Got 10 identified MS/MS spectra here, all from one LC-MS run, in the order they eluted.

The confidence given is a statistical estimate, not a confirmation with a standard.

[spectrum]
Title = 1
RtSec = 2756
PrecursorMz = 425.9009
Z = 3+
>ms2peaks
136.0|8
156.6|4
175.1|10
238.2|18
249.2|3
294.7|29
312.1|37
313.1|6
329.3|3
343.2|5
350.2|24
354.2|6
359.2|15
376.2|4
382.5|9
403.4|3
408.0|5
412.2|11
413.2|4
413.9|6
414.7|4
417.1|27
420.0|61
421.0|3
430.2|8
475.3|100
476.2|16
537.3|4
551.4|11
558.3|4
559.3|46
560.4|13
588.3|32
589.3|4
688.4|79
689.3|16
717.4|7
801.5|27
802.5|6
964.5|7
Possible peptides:
  [+229.1629]-LSEELYHR (confident, 99%)
Share of listed intensity explained: 87%
Bond coverage: 7 of 7
Source protein: Chondroitin sulfate glucuronyltransferase (CHPF2, Q9P2E5)
Protein positions: 737-744
Order not shown by the fragments: none
Interpreted peaks:
y(3) 475.3
b(4) 688.4
prec-H2O^3 420.0
b(3) 559.3
y(2) 312.1
y(4) 588.3
y(4)^2 294.7
b(5) 801.5
y(5)-H2O^2 350.2
y(3)^2 238.2
y(3) isotope 476.2
b(4) isotope 689.3
y(5)^2 359.2
b(3) isotope 560.4
b(2)-H2O 412.2
b(7)^2 551.4
y(1) 175.1
b(2) 430.2
Imm-Y 136.0
b(6) 964.5
y(5) 717.4
b(5) isotope 802.5
b(1) 343.2
y(2)^2 156.6
y(4) isotope 589.3
b(2)-H2O isotope 413.2

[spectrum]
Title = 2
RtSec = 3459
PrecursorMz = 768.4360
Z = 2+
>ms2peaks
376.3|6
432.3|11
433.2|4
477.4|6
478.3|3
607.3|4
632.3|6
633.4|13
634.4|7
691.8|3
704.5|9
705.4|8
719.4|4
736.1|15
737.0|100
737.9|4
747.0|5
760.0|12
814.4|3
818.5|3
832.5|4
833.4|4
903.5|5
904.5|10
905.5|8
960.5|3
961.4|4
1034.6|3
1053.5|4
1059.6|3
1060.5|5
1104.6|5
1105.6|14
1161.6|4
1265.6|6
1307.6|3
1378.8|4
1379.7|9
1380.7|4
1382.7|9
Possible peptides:
  [+229.1629]-SDAESLAGVTK[+229.1629] (confident, 99%)
Share of listed intensity explained: 30%
Bond coverage: 8 of 10
Source protein: Tyrosine-protein phosphatase non-receptor type 13 (PTPN13, Q12923)
Protein positions: 1010-1020
Order not shown by the fragments: S1-D2, A3-E4
Interpreted peaks:
y(4) 633.4
b(2) 432.3
y(7) 904.5
y(5) 704.5
y(7) isotope 905.5
y(2) 477.4
b(4) 632.3
y(1) 376.3
b(7) 903.5
y(9) 1104.6
b(2) isotope 433.2
b(6) 832.5
b(5) 719.4
b(8) 960.5
b(6)-H2O 814.4
b(9) 1059.6

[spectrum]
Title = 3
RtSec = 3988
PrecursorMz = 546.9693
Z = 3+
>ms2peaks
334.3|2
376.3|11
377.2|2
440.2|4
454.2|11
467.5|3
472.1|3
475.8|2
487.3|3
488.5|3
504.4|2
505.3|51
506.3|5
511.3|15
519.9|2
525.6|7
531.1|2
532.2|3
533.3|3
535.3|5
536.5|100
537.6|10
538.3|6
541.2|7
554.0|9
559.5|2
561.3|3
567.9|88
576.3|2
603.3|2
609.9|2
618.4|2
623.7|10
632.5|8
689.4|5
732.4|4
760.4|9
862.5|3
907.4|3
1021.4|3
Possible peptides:
  [+229.1629]-SQMLAM[+15.9949]NIEK[+229.1629] (confident, 99%)
Share of listed intensity explained: 58%
Bond coverage: 7 of 9
Source protein: Eukaryotic translation initiation factor 3 subunit E (EIF3E, P60228)
Protein positions: 415-424
Order not shown by the fragments: S1-M3
Interpreted peaks:
b(8)^2 567.9
y(2) 505.3
b(7)^2 511.3
b(6)^2 454.2
y(1) 376.3
b(9)-H2O^2 or b(9)-NH3^2 623.7
b(5) 760.4
b(9)^2 632.5
b(4) 689.4
y(2) isotope 506.3
y(5)^2 440.2
y(4) 732.4
b(7) 1021.4
b(6) 907.4
y(2)-H2O 487.3
y(5)-NH3 862.5
y(6)^2 475.8
y(3) 618.4
b(3) 576.3
y(1) isotope 377.2

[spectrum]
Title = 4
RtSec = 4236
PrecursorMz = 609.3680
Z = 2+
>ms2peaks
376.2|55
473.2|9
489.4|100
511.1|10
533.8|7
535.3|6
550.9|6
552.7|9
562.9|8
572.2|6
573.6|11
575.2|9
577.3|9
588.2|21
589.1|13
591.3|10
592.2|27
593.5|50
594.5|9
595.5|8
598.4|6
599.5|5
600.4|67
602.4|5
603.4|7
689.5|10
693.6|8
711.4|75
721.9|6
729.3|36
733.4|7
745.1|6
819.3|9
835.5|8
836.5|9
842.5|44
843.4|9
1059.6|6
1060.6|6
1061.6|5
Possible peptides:
  [+42.0106]-TAAATATVLK[+229.1629] (fairly confident, 90%)
Share of listed intensity explained: 57%
Bond coverage: 3 of 9
Source protein: Pleckstrin homology-like domain family A member 3 (PHLDA3, Q9Y5J5)
Protein positions: 2-11
Order not shown by the fragments: T1-A6, T7-V8
Interpreted peaks:
y(2) 489.4
b(8)-H2O 711.4
prec-H2O^2 600.4
y(1) 376.2
b(9) 842.5
b(8) 729.3
b(6)-H2O 511.1
y(4) 689.5
b(9) isotope 843.4
a(7) 602.4

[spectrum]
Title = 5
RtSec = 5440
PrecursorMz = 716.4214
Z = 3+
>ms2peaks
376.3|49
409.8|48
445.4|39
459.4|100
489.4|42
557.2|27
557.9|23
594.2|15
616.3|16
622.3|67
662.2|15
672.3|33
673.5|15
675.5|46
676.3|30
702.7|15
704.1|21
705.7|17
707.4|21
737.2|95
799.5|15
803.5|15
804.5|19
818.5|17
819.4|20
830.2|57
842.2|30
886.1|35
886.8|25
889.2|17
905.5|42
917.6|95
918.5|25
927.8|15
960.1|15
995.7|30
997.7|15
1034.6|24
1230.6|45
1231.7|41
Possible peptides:
  [+229.1629]-K[+229.1629]C[+57.0215]AVPVETEWLK[+229.1629] (confident, 99%)
Share of listed intensity explained: 69%
Bond coverage: 8 of 11
Source protein: Protein ELYS (AHCTF1, Q8WYP5)
Protein positions: 1260-1271
Order not shown by the fragments: K1-A3, P5-V6
Interpreted peaks:
b(4)^2 459.4
b(9)^2 737.2
b(4) 917.6
b(7)^2 622.3
b(10)^2 830.2
y(1) 376.3
b(3)^2 409.8
y(3) 675.5
y(8) 1230.6
y(2) 489.4
y(5) 905.5
y(8) isotope 1231.7
b(8)^2 672.3
b(6)^2 557.2
b(11)^2 886.8
b(4) isotope 918.5
y(6) 1034.6
y(4) 804.5
b(3) 818.5
y(8)^2 616.3

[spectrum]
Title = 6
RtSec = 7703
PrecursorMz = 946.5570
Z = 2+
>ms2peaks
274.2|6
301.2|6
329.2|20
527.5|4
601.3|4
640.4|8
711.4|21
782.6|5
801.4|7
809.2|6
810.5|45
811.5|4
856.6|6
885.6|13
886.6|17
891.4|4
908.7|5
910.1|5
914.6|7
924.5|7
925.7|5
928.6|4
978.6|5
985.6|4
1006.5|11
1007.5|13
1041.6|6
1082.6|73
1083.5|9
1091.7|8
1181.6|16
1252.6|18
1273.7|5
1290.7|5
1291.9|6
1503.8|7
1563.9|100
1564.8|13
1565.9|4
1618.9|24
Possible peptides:
  [+229.1629]-VPTLAVPAISLPDDVR (confident, 99%)
Share of listed intensity explained: 79%
Bond coverage: 11 of 15
Source protein: DNA (cytosine-5)-methyltransferase 1 (DNMT1, P26358)
Protein positions: 10-25
Order not shown by the fragments: P2-T3, S10-L11, P12-D13, V15-R16
Interpreted peaks:
y(15) 1563.9
y(10) 1082.6
b(6) 810.5
b(14) 1618.9
b(5) 711.4
b(1) 329.2
y(12) 1252.6
y(11) 1181.6
y(15) isotope 1564.8
y(10) isotope 1083.5
b(4) 640.4
b(9) 1091.7
y(8) 914.6
y(7) 801.4
b(13) 1503.8
b(11) 1291.9
a(1) 301.2
y(2) 274.2
b(8) 978.6
b(11)-H2O 1273.7
y(9) 985.6
y(5) 601.3
b(6) isotope 811.5
b(3) 527.5

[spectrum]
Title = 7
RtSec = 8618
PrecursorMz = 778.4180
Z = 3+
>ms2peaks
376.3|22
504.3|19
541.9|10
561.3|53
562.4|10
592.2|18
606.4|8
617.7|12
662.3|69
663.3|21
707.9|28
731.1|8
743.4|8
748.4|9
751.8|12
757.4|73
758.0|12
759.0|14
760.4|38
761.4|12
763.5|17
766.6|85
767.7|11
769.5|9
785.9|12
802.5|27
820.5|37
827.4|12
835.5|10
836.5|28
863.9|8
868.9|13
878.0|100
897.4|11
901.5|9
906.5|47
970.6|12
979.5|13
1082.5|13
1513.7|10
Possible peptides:
  [+229.1629]-FLSFMNLTC[+57.0215]AVGTTGQK[+229.1629] (confident, 99%)
Share of listed intensity explained: 72%
Bond coverage: 9 of 16
Source protein: Wings apart-like protein homolog (WAPL, Q7Z5K2)
Protein positions: 1162-1178
Order not shown by the fragments: F1-L7, C9-A10
Interpreted peaks:
b(14)-H2O^2 878.0
b(11)^2 757.4
y(4) 662.3
y(3) 561.3
b(15)-H2O^2 906.5
y(6) 820.5
b(13)^2 836.5
b(10)^2 707.9
y(6)-H2O 802.5
y(1) 376.3
y(4) isotope 663.3
y(2) 504.3
b(8)^2 592.2
y(5) 763.5
b(7) 1082.5
b(16)^2 or y(16)^2 979.5
b(12)^2 785.9
a(5) or b(13)-H2O^2 827.4
b(16)-H2O^2 or y(16)-NH3^2 970.6
y(3) isotope 562.4
b(7)^2 541.9
b(11) 1513.7
b(11)-H2O^2 748.4
y(7)-H2O 901.5
y(12)-H2O^2 731.1

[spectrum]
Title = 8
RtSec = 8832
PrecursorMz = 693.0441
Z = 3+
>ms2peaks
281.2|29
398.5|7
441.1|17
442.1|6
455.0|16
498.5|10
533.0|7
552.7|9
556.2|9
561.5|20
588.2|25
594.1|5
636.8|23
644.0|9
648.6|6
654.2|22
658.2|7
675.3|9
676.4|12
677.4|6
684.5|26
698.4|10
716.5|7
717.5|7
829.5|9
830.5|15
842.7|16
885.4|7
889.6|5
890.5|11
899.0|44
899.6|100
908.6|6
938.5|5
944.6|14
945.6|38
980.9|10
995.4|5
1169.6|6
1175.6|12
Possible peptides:
  [+229.1629]-ILQNPISSGFNPEGIYV (fairly confident, 90%)
Share of listed intensity explained: 30%
Bond coverage: 7 of 16
Source protein: Ras association domain-containing protein 8 (RASSF8, Q8NHQ8)
Protein positions: 403-419
Order not shown by the fragments: I1-N4, P5-I6, S7-G9, N11-G14
Interpreted peaks:
b(15)^2 899.0
y(2) 281.2
b(9)-H2O^2 561.5
b(6)^2 455.0
b(14)^2 842.7
b(7)^2 or y(9)^2 498.5
b(4) 698.4
b(16)^2 980.9
b(10)^2 644.0
b(6) 908.6
y(11) 1169.6
y(8) 938.5

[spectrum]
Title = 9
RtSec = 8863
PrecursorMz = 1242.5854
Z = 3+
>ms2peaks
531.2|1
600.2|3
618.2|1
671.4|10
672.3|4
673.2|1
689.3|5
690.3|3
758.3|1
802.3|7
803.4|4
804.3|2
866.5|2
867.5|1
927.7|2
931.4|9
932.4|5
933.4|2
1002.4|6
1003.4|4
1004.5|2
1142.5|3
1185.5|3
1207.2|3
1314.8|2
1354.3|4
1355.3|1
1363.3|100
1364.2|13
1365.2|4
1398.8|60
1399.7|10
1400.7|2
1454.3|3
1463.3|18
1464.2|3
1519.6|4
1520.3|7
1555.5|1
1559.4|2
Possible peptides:
  [+42.0106]-MELDSALEAPSQEDSNLSEELSHSAFGQAFSK[+229.1629] (fairly confident, 90%)
Share of listed intensity explained: 21%
Bond coverage: 7 of 31
Source protein: TELO2-interacting protein 2 (TTI2, Q6NXR4)
Protein positions: 1-32
Order not shown by the fragments: M1-D4, P10-F26, G27-K32
Interpreted peaks:
b(6)-H2O 671.4
b(8) 931.4
b(7) 802.3
b(9) 1002.4
b(6) 689.3
b(8) isotope 932.4
y(26)^2 1519.6
b(6)-H2O isotope 672.3
b(7) isotope 803.4
b(9) isotope 1003.4
b(6) isotope 690.3
b(5)-H2O 600.2
y(6) 866.5
b(4) 531.2
b(5) 618.2

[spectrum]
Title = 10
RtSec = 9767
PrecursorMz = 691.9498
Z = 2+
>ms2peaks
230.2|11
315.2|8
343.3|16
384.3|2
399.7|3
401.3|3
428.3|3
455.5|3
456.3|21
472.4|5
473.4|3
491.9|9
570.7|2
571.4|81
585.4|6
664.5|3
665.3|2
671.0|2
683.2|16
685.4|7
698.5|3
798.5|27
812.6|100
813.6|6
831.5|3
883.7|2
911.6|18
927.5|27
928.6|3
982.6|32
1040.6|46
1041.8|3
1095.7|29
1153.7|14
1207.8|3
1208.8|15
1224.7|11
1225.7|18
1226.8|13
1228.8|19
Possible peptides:
  [+229.1629]-LLDNLLALIR (confident, 99%)
Share of listed intensity explained: 80%
Bond coverage: 9 of 9
Source protein: Exportin-5 (XPO5, Q9HAV4)
Protein positions: 772-781
Order not shown by the fragments: none
Interpreted peaks:
y(7) 812.6
b(3) 571.4
y(9) 1040.6
b(7) 982.6
b(8) 1095.7
b(5) 798.5
y(8) 927.5
b(2) 456.3
b(6) 911.6
b(1) 343.3
prec-H2O^2 683.2
b(9) 1208.8
a(1) 315.2
b(4) 685.4
y(7) isotope 813.6
y(5) 585.4
y(4) 472.4
y(9) isotope 1041.8
y(8) isotope 928.6
y(6) 698.5
a(2) 428.3
y(3) 401.3
y(3)-NH3 384.3
a(6) 883.7

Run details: Sample from Homo sapiens. Sample details: fraction: 18. Digestion: trypsin. Acquired on Orbitrap Fusion Lumos with CID. Fragment masses are of low resolution, good to about 0.5 m/z.